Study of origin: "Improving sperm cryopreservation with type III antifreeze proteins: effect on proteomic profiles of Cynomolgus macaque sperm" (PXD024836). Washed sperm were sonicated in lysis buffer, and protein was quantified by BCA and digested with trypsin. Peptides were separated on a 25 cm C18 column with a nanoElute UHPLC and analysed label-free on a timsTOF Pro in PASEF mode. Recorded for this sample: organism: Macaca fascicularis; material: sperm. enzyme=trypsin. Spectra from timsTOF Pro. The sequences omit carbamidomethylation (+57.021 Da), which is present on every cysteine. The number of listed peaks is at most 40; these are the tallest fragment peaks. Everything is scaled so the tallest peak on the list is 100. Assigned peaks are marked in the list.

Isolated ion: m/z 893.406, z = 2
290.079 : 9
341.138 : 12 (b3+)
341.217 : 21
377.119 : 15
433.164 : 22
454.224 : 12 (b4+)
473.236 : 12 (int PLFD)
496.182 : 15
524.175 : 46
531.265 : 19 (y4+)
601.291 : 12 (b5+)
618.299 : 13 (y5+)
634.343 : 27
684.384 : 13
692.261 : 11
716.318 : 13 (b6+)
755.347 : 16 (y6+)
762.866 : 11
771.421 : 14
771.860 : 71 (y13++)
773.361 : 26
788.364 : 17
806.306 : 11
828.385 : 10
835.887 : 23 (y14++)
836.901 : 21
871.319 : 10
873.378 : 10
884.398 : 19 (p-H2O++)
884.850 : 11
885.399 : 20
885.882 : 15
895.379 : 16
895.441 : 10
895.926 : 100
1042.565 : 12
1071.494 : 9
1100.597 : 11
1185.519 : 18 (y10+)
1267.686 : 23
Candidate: DQPLFDSLDHSPQMR 99%
Modified residues: none
Theoretical neutral mass: 1784.8152 Da
Backbone bonds with an ion: 9 of 14
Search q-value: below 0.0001
Measured neutral mass: 1784.797 Da
Order not shown by the fragments: S7-D9, P12-R15